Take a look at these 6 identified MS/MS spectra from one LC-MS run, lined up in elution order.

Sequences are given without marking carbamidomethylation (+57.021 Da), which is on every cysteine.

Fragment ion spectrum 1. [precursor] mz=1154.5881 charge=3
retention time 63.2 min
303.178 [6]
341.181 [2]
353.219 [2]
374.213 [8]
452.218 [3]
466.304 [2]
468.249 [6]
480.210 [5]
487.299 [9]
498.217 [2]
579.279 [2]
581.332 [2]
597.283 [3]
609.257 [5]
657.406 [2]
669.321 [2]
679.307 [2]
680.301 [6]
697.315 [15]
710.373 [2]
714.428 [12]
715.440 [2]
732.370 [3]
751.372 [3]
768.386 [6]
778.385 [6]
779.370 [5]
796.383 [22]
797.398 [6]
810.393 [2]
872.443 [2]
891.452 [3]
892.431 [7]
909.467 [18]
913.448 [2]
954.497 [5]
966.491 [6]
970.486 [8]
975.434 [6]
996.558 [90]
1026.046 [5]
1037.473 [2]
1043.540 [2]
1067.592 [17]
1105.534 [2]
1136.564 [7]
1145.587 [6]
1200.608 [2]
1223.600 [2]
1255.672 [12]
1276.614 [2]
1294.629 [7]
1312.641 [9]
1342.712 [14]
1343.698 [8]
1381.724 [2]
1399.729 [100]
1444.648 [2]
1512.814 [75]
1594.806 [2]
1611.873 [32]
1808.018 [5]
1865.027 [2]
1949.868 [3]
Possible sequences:
  (ac)-NFTSATITYLAQEDGPVVIGSTSAPGQGGILAQR (fairly high)
Annotation:
303.178 [6] <y2>
341.181 [2] <?>
353.219 [2] <GPVV internal>
374.213 [8] <y3>
452.218 [3] <?>
466.304 [2] <PVVIG internal>
468.249 [6] <?>
480.210 [5] <?>
487.299 [9] <y4>
498.217 [2] <?>
579.279 [2] <?>
581.332 [2] <?>
597.283 [3] <?>
609.257 [5] <?>
657.406 [2] <y6>
669.321 [2] <?>
679.307 [2] <?>
680.301 [6] <?>
697.315 [15] <?>
710.373 [2] <?>
714.428 [12] <y7>
715.440 [2] <?>
732.370 [3] <?>
751.372 [3] <?>
768.386 [6] <?>
778.385 [6] <?>
779.370 [5] <?>
796.383 [22] <?>
797.398 [6] <?>
810.393 [2] <?>
872.443 [2] <?>
891.452 [3] <?>
892.431 [7] <?>
909.467 [18] <?>
913.448 [2] <?>
954.497 [5] <?>
966.491 [6] <?>
970.486 [8] <?>
975.434 [6] <?>
996.558 [90] <y10>
1026.046 [5] <?>
1037.473 [2] <?>
1043.540 [2] <?>
1067.592 [17] <y11>
1105.534 [2] <?>
1136.564 [7] <b10-H2O>
1145.587 [6] <y24-H2O++>
1200.608 [2] <?>
1223.600 [2] <?>
1255.672 [12] <y13>
1276.614 [2] <?>
1294.629 [7] <?>
1312.641 [9] <?>
1342.712 [14] <y14>
1343.698 [8] <?>
1381.724 [2] <y15-H2O>
1399.729 [100] <y15>
1444.648 [2] <?>
1512.814 [75] <y16>
1594.806 [2] <?>
1611.873 [32] <y17>
1808.018 [5] <y19>
1865.027 [2] <y20>
1949.868 [3] <?>

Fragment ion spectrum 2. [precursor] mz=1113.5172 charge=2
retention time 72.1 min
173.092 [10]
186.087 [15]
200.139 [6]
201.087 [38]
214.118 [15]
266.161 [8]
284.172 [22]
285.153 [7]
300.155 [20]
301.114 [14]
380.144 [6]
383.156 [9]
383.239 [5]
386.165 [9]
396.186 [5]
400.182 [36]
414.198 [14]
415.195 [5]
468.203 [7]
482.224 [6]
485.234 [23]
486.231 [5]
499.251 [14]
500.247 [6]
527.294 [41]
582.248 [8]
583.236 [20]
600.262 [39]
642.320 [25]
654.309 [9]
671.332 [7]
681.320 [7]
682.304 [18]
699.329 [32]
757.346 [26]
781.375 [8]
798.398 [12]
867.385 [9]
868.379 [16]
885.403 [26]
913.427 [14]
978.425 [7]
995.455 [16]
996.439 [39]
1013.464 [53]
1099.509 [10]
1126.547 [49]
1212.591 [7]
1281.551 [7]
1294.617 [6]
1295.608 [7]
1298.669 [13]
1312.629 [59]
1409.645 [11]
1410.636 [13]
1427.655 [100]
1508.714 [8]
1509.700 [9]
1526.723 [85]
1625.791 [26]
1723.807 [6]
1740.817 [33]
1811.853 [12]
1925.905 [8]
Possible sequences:
  AEVNADVVDWIQQDDGSVHK at M+1 (fairly high)
Annotation:
173.092 [10] <a2>
186.087 [15] <NA internal>
200.139 [6] <?>
201.087 [38] <b2>
214.118 [15] <VN internal>
266.161 [8] <y2-H2O>
284.172 [22] <y2>
285.153 [7] <VNA internal>
300.155 [20] <b3>
301.114 [14] <NAD internal>
380.144 [6] <?>
383.156 [9] <?>
383.239 [5] <y3>
386.165 [9] <?>
396.186 [5] <b4-H2O>
400.182 [36] <VNAD internal>
414.198 [14] <b4>
415.195 [5] <DWI internal>
468.203 [7] <?>
482.224 [6] <?>
485.234 [23] <b5>
486.231 [5] <?>
499.251 [14] <?>
500.247 [6] <VVDW internal>
527.294 [41] <y5>
582.248 [8] <b6-H2O>
583.236 [20] <b6-NH3>
600.262 [39] <b6>
642.320 [25] <y6>
654.309 [9] <?>
671.332 [7] <a7>
681.320 [7] <b7-H2O>
682.304 [18] <b7-NH3>
699.329 [32] <b7>
757.346 [26] <y7>
781.375 [8] <b8-NH3>
798.398 [12] <b8>
867.385 [9] <?>
868.379 [16] <y8-NH3>
885.403 [26] <y8>
913.427 [14] <b9>
978.425 [7] <?>
995.455 [16] <y9-H2O>
996.439 [39] <y9-NH3>
1013.464 [53] <y9>
1099.509 [10] <b10>
1126.547 [49] <y10>
1212.591 [7] <b11>
1281.551 [7] <?>
1294.617 [6] <y11-H2O>
1295.608 [7] <y11-NH3>
1298.669 [13] <?>
1312.629 [59] <y11>
1409.645 [11] <y12-H2O>
1410.636 [13] <y12-NH3>
1427.655 [100] <y12>
1508.714 [8] <y13-H2O>
1509.700 [9] <y13-NH3>
1526.723 [85] <y13>
1625.791 [26] <y14>
1723.807 [6] <?>
1740.817 [33] <y15>
1811.853 [12] <y16>
1925.905 [8] <y17>

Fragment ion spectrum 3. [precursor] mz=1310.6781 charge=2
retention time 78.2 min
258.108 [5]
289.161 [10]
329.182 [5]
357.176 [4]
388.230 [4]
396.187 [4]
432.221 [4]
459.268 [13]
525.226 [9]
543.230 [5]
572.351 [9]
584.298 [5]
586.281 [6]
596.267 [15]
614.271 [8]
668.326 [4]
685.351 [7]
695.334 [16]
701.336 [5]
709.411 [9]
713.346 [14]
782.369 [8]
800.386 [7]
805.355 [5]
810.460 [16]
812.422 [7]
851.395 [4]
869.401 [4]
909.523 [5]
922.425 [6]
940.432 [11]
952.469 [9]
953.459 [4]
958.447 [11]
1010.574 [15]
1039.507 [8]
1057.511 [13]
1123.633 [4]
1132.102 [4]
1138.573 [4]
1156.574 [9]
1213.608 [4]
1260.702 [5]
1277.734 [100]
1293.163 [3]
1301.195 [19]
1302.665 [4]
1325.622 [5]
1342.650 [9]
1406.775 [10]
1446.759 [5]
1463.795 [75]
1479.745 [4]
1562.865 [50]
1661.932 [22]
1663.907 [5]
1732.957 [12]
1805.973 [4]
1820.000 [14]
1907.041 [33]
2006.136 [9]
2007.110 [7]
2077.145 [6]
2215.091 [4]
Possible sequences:
  EGGIGEAVSSAVVGEPGITVTHLAVNR at M+1 (fairly high)
Annotation:
258.108 [5] <GEA internal>
289.161 [10] <y2>
329.182 [5] <a4>
357.176 [4] <b4>
388.230 [4] <y3>
396.187 [4] <b5-H2O>
432.221 [4] <?>
459.268 [13] <y4>
525.226 [9] <b6-H2O>
543.230 [5] <?>
572.351 [9] <y5>
584.298 [5] <?>
586.281 [6] <a7>
596.267 [15] <b7-H2O>
614.271 [8] <b7>
668.326 [4] <?>
685.351 [7] <a8>
695.334 [16] <b8-H2O>
701.336 [5] <?>
709.411 [9] <y6>
713.346 [14] <b8>
782.369 [8] <b9-H2O>
800.386 [7] <b9>
805.355 [5] <?>
810.460 [16] <y7>
812.422 [7] <?>
851.395 [4] <?>
869.401 [4] <b10-H2O>
909.523 [5] <y8>
922.425 [6] <?>
940.432 [11] <b11-H2O>
952.469 [9] <?>
953.459 [4] <?>
958.447 [11] <b11>
1010.574 [15] <y9>
1039.507 [8] <b12-H2O>
1057.511 [13] <b12>
1123.633 [4] <?>
1132.102 [4] <y23++>
1138.573 [4] <b13-H2O>
1156.574 [9] <b13>
1213.608 [4] <b14>
1260.702 [5] <y12-NH3>
1277.734 [100] <y12>
1293.163 [3] <?>
1301.195 [19] <p-H2O++>
1302.665 [4] <?>
1325.622 [5] <?>
1342.650 [9] <b15>
1406.775 [10] <y13>
1446.759 [5] <y14-NH3>
1463.795 [75] <y14>
1479.745 [4] <?>
1562.865 [50] <y15>
1661.932 [22] <y16>
1663.907 [5] <?>
1732.957 [12] <y17>
1805.973 [4] <?>
1820.000 [14] <y18>
1907.041 [33] <y19>
2006.136 [9] <?>
2007.110 [7] <?>
2077.145 [6] <y21>
2215.091 [4] <?>

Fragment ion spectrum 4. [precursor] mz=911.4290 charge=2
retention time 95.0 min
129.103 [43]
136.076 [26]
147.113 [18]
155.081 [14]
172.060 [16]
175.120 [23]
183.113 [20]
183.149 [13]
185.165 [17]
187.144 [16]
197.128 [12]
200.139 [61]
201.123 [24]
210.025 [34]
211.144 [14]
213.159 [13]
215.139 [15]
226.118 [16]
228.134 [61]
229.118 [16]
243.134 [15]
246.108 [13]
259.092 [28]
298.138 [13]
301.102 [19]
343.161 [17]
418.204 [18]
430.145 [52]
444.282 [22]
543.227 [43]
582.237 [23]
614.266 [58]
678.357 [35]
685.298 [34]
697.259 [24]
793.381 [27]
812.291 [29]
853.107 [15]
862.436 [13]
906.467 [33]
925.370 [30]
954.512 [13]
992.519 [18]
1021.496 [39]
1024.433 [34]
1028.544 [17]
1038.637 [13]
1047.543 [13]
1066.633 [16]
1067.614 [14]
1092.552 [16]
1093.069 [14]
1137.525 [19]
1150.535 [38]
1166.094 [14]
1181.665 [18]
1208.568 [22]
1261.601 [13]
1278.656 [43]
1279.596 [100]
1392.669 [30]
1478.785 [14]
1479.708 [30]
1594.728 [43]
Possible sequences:
  NLDSLEEDLDFLRDQ (high)
Annotation:
129.103 [43] <?>
136.076 [26] <?>
147.113 [18] <?>
155.081 [14] <?>
172.060 [16] <?>
175.120 [23] <?>
183.113 [20] <?>
183.149 [13] <?>
185.165 [17] <?>
187.144 [16] <?>
197.128 [12] <?>
200.139 [61] <a2>
201.123 [24] <?>
210.025 [34] <?>
211.144 [14] <?>
213.159 [13] <?>
215.139 [15] <?>
226.118 [16] <?>
228.134 [61] <b2>
229.118 [16] <?>
243.134 [15] <?>
246.108 [13] <?>
259.092 [28] <?>
298.138 [13] <?>
301.102 [19] <?>
343.161 [17] <b3>
418.204 [18] <y3>
430.145 [52] <?>
444.282 [22] <?>
543.227 [43] <?>
582.237 [23] <?>
614.266 [58] <?>
678.357 [35] <y5>
685.298 [34] <?>
697.259 [24] <?>
793.381 [27] <y6>
812.291 [29] <?>
853.107 [15] <?>
862.436 [13] <?>
906.467 [33] <y7>
925.370 [30] <?>
954.512 [13] <?>
992.519 [18] <?>
1021.496 [39] <y8>
1024.433 [34] <?>
1028.544 [17] <?>
1038.637 [13] <?>
1047.543 [13] <?>
1066.633 [16] <?>
1067.614 [14] <?>
1092.552 [16] <?>
1093.069 [14] <?>
1137.525 [19] <?>
1150.535 [38] <y9>
1166.094 [14] <?>
1181.665 [18] <?>
1208.568 [22] <?>
1261.601 [13] <?>
1278.656 [43] <?>
1279.596 [100] <y10>
1392.669 [30] <y11>
1478.785 [14] <?>
1479.708 [30] <y12>
1594.728 [43] <y13>

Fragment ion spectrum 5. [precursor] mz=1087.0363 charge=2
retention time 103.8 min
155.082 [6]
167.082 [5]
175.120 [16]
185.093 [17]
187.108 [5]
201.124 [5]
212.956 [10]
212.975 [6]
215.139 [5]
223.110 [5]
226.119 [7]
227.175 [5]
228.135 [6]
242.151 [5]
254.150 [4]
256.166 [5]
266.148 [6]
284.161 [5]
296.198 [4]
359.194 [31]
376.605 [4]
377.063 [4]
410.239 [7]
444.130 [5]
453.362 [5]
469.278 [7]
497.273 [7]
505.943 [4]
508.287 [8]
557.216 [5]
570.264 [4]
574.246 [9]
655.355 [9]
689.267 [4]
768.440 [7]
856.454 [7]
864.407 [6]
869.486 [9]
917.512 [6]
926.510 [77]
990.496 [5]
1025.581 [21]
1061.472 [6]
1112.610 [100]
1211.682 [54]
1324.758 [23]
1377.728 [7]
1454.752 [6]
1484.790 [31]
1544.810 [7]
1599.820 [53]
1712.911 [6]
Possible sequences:
  DGSSNIDCLVSVGTIFGIYR (high)
Annotation:
155.082 [6] <?>
167.082 [5] <?>
175.120 [16] <y1>
185.093 [17] <?>
187.108 [5] <VS internal>
201.124 [5] <?>
212.956 [10] <?>
212.975 [6] <?>
215.139 [5] <TI internal>
223.110 [5] <?>
226.119 [7] <?>
227.175 [5] <?>
228.135 [6] <NI internal>
242.151 [5] <?>
254.150 [4] <?>
256.166 [5] <?>
266.148 [6] <?>
284.161 [5] <?>
296.198 [4] <?>
359.194 [31] <?>
376.605 [4] <?>
377.063 [4] <?>
410.239 [7] <?>
444.130 [5] <b5-NH3>
453.362 [5] <?>
469.278 [7] <?>
497.273 [7] <?>
505.943 [4] <?>
508.287 [8] <y4>
557.216 [5] <b6-NH3>
570.264 [4] <?>
574.246 [9] <b6>
655.355 [9] <y5>
689.267 [4] <b7>
768.440 [7] <y6>
856.454 [7] <?>
864.407 [6] <?>
869.486 [9] <y7>
917.512 [6] <?>
926.510 [77] <y8>
990.496 [5] <?>
1025.581 [21] <y9>
1061.472 [6] <b10>
1112.610 [100] <y10>
1211.682 [54] <y11>
1324.758 [23] <y12>
1377.728 [7] <?>
1454.752 [6] <?>
1484.790 [31] <y13>
1544.810 [7] <?>
1599.820 [53] <y14>
1712.911 [6] <y15>

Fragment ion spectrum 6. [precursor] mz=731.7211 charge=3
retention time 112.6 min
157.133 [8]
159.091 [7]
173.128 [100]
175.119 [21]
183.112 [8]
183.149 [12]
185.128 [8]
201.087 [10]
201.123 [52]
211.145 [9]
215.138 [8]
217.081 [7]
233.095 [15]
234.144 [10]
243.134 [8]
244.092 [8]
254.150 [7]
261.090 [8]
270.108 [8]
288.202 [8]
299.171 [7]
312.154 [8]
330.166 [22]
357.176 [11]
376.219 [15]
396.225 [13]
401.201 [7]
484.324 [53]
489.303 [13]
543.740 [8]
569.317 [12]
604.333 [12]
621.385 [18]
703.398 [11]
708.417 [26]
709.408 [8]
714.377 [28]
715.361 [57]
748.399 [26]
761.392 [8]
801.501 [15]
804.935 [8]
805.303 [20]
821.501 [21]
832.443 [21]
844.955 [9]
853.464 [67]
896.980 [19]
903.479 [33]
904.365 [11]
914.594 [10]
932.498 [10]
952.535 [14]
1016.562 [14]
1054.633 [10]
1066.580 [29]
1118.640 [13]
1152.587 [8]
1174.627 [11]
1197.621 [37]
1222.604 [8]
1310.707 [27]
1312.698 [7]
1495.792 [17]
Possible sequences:
  SLEASPLGQLMNMLSHPVIR (high)
Annotation:
157.133 [8] <?>
159.091 [7] <?>
173.128 [100] <a2>
175.119 [21] <y1>
183.112 [8] <b2-H2O>
183.149 [12] <PL-CO internal>
185.128 [8] <?>
201.087 [10] <EA internal>
201.123 [52] <b2>
211.145 [9] <PL internal>
215.138 [8] <LE-CO internal>
217.081 [7] <?>
233.095 [15] <?>
234.144 [10] <?>
243.134 [8] <LE internal>
244.092 [8] <?>
254.150 [7] <?>
261.090 [8] <?>
270.108 [8] <?>
288.202 [8] <y2>
299.171 [7] <LGQ internal>
312.154 [8] <b3-H2O>
330.166 [22] <b3>
357.176 [11] <?>
376.219 [15] <?>
396.225 [13] <PLGQ internal>
401.201 [7] <b4>
484.324 [53] <y4>
489.303 [13] <?>
543.740 [8] <?>
569.317 [12] <?>
604.333 [12] <?>
621.385 [18] <y5>
703.398 [11] <?>
708.417 [26] <y6>
709.408 [8] <?>
714.377 [28] <?>
715.361 [57] <?>
748.399 [26] <y13++>
761.392 [8] <?>
801.501 [15] <?>
804.935 [8] <y14++>
805.303 [20] <?>
821.501 [21] <y7>
832.443 [21] <?>
844.955 [9] <y15-NH3++>
853.464 [67] <y15++>
896.980 [19] <y16++>
903.479 [33] <?>
904.365 [11] <?>
914.594 [10] <?>
932.498 [10] <y17++>
952.535 [14] <y8>
1016.562 [14] <?>
1054.633 [10] <?>
1066.580 [29] <y9>
1118.640 [13] <?>
1152.587 [8] <?>
1174.627 [11] <?>
1197.621 [37] <y10>
1222.604 [8] <?>
1310.707 [27] <y11>
1312.698 [7] <?>
1495.792 [17] <y13>

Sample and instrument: Sample from Homo sapiens. Conditions of this sample: material: lung tissue; clinical group: lung adenocarcinoma tumor; method: nanoLC-MS/MS, Q Exactive Plus, data-dependent, label-free. Fragmentation was carried out by HCD.